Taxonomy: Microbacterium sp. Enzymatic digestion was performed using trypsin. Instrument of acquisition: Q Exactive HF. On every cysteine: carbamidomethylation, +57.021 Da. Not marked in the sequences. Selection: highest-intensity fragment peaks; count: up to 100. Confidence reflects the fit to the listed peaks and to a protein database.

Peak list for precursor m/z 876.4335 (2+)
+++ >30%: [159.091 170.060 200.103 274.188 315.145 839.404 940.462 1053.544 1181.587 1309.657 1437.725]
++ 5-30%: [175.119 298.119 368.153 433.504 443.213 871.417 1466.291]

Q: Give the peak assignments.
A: y1 at 175.119, y2 at 274.188, y7 at 839.404, y8 at 940.462, y9 at 1053.544, y10 at 1181.587, y11 at 1309.657, y12 at 1437.725, b2 at 315.145, b2-NH3 at 298.119, Imm-W at 159.091

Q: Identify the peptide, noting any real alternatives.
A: WQQQQLTSFMAEVR
ID confidence: very high, 99%
Not ruled out: none close

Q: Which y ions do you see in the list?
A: y1, y2, y7, y8, y9, y10, y11 and y12.

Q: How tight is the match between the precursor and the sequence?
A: That is an error of +3.6 ppm, since the calculated m/z is 876.4303.

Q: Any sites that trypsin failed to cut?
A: No, none.